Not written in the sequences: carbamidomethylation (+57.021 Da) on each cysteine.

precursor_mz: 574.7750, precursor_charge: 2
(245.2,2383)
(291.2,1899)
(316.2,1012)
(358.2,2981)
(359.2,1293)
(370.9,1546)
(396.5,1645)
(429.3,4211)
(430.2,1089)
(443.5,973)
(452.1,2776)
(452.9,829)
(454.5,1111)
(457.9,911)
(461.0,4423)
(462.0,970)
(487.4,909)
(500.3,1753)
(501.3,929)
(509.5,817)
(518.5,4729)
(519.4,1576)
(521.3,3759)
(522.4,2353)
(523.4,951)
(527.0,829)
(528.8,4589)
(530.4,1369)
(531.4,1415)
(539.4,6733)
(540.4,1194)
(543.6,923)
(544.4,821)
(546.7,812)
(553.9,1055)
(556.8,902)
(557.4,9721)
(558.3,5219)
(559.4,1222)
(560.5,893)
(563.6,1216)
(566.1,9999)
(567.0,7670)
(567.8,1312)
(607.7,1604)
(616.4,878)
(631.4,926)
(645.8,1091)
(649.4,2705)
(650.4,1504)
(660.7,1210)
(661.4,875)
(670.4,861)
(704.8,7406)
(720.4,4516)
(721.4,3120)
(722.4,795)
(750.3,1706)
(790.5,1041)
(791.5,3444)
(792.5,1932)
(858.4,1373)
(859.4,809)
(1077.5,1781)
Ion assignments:
291.2,y3
358.2,b3
429.3,b4
430.2,b4 iso1
461.0,y9²⁺
500.3,b5
518.5,y10²⁺
521.3,y5
566.1,precursor-H2O²⁺
631.4,y6-H2O
649.4,y6
650.4,y6 iso1
720.4,y7
791.5,y8
792.5,y8 iso1
858.4,b8
859.4,b8 iso1
Best match: [Acetyl]-ADEAAKTESGK, confident, 99%
Modifications: acetylation on the N-terminus | Monoisotopic mass: 1147.5357 Da | Error: -0.2 ppm | Organism: Magallana gigas | Order not fixed by the main ion series: T7-E8, S9-K11

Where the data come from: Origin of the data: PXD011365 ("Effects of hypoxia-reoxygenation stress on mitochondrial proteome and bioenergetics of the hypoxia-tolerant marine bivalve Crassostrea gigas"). The origin of the sample is Magallana gigas. Sample conditions: material: gill mitochondria; extract: phosphoprotein-enriched mitochondrial proteins. Protease for the digest: trypsin. Fragment m/z values are accurate only to about 0.5.